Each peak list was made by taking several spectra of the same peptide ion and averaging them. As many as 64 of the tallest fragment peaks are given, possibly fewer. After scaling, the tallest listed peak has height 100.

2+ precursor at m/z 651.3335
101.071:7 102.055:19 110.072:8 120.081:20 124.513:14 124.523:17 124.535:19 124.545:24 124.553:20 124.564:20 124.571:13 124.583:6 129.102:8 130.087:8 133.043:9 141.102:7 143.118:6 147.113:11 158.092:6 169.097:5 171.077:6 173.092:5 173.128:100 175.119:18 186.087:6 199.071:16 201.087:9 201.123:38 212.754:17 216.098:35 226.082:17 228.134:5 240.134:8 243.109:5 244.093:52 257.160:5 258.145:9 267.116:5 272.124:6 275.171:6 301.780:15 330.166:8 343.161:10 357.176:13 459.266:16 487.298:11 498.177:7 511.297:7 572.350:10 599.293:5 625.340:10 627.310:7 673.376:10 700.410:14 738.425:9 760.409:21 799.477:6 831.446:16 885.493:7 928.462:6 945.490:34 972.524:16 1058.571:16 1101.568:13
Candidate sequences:
* NELNASWAQLR [almost certain]
Elemental formula: C56H88N18O18
Monoisotopic mass: 1300.6524 Da
Organism: Escherichia coli
Peaks accounted for:
101.071 7 imm(Q)
102.055 19 imm(E)
110.072 8 unknown
120.081 20 unknown
124.513 14 unknown
124.523 17 unknown
124.535 19 unknown
124.545 24 unknown
124.553 20 unknown
124.564 20 unknown
124.571 13 unknown
124.583 6 unknown
129.102 8 unknown
130.087 8 unknown
133.043 9 unknown
141.102 7 unknown
143.118 6 unknown
147.113 11 unknown
158.092 6 y1-17
169.097 5 unknown
171.077 6 unknown
173.092 5 unknown
173.128 100 unknown
175.119 18 y1
186.087 6 unknown
199.071 16 unknown
201.087 9 unknown
201.123 38 unknown
212.754 17 unknown
216.098 35 a2
226.082 17 b2-18
228.134 5 unknown
240.134 8 unknown
243.109 5 unknown
244.093 52 b2
257.160 5 unknown
258.145 9 unknown
267.116 5 unknown
272.124 6 unknown
275.171 6 unknown
301.780 15 unknown
330.166 8 unknown
343.161 10 unknown
357.176 13 b3
459.266 16 unknown
487.298 11 y4
498.177 7 unknown
511.297 7 unknown
572.350 10 unknown
599.293 5 unknown
625.340 10 unknown
627.310 7 unknown
673.376 10 y5
700.410 14 unknown
738.425 9 unknown
760.409 21 y6
799.477 6 unknown
831.446 16 y7
885.493 7 unknown
928.462 6 y8-17
945.490 34 y8
972.524 16 unknown
1058.571 16 y9
1101.568 13 unknown

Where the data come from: Sample origin: Escherichia coli. Fragmentation: HCD.